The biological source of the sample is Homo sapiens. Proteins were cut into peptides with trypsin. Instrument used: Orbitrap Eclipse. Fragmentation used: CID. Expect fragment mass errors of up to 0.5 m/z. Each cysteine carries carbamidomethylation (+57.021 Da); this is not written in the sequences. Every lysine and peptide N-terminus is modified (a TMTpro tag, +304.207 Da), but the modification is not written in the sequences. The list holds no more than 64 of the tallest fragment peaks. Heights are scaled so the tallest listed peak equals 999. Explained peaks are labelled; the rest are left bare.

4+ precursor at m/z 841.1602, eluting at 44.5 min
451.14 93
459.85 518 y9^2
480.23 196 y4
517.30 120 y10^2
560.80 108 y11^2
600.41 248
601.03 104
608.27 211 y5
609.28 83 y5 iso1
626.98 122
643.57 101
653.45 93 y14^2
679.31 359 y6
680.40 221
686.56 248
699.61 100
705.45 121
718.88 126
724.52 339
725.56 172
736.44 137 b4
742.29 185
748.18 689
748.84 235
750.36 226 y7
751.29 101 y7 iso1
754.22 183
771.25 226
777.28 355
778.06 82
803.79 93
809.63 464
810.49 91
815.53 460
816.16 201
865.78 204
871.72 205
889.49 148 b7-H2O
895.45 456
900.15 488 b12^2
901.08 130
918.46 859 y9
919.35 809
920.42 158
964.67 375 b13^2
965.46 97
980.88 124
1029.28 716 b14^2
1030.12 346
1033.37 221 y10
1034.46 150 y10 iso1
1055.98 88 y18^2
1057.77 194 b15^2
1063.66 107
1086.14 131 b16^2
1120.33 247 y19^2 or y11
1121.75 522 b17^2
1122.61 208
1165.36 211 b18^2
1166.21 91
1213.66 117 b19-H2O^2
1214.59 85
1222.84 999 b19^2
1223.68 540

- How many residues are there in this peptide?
  Peptide length = 28 residues.

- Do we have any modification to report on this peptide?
  Yes, this peptide carries oxidation on M26.

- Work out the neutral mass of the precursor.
  Neutral mass: 3360.612 Da; formula: (m/z − 1.00728) × 4.

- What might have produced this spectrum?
  NLGFGGGSEENKEEGGASDPAAAQGM[Oxidation]TR (secure)

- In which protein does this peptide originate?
  Complexin-4 (CPLX4, Q7Z7G2), residues 15 to 42.